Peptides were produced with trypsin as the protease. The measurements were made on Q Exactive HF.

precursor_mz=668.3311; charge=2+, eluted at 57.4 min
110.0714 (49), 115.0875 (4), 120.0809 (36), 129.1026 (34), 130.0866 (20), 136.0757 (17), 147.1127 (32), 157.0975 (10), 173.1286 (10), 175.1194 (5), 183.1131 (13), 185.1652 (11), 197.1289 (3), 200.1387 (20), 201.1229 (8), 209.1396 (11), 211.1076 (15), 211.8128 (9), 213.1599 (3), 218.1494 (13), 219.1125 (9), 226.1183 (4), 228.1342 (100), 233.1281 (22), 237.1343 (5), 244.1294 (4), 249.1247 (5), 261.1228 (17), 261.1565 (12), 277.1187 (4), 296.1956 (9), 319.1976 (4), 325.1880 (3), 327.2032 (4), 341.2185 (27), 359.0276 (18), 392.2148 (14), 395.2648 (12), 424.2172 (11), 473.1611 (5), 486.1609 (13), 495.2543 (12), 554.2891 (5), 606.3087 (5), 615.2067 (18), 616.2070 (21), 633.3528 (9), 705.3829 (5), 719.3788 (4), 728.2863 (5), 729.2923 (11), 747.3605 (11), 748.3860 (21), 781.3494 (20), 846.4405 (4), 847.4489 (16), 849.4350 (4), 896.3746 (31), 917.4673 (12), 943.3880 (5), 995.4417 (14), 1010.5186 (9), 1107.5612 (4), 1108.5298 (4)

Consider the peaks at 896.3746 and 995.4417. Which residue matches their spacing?
Delta = 99.0671; match: valine (V) (residue mass 99.0684).

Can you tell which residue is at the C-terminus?
Lysine, written K.

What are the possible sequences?
LNLVN(deam)GGGDAYNK
Conf.: very high

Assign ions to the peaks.
m/z 129.1026: y1-H2O
m/z 130.0866: y1-NH3
m/z 136.0757: Y immonium
m/z 147.1127: y1
m/z 200.1387: a2
m/z 211.1076: b2-NH3
m/z 228.1342: b2
m/z 244.1294: y2-NH3
m/z 261.1565: y2
m/z 327.2032: int. NLV
m/z 341.2185: b3
m/z 424.2172: y3
m/z 495.2543: y4
m/z 781.3494: y8
m/z 896.3746: y9
m/z 995.4417: y10
m/z 1108.5298: y11

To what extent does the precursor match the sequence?
The deviation from the calculated m/z of 668.3306 is +0.8 ppm.

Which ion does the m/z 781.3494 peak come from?
At m/z 781.3494: y8, corresponding to the last 8 residues (GGGDAYNK), charge 1+.

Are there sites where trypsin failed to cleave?
Count: 0.

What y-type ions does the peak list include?
y1, y2, y3, y4, y8, y9, y10 and y11.